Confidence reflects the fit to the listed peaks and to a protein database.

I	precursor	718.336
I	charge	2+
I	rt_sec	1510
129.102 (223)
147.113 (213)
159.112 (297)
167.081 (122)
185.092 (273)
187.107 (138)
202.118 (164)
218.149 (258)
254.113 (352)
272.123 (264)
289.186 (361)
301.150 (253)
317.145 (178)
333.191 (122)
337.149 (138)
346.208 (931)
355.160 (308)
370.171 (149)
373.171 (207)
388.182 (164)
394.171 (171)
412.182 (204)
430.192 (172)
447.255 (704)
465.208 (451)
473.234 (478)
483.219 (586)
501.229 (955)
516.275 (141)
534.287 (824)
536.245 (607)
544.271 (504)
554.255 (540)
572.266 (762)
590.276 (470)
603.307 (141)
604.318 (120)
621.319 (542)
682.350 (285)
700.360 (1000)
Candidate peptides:
1. SVNANQGM(+15.99)EGVWK, 90%
Calculated monoisotopic mass: 1434.6562 Da
Share of listed intensity explained: 11%
Backbone bonds with an ion: 4 of 12
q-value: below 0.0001
Measured neutral mass: 1434.657 Da
Fragment assignments: 355.160 [b4-NH3], 159.112 [a2], 301.150 [b3], 129.102 [y1-H2O], 147.113 [y1], 187.107 [b2], 333.191 [y2]

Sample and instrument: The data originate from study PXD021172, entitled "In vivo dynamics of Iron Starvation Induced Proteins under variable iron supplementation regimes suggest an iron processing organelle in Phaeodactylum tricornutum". Sample: Phaeodactylum tricornutum. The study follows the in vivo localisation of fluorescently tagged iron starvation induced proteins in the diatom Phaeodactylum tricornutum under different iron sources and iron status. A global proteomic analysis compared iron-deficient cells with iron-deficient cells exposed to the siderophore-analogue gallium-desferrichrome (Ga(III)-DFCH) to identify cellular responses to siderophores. Proteins were subjected to digestion with trypsin. These spectra were measured on Q Exactive Plus.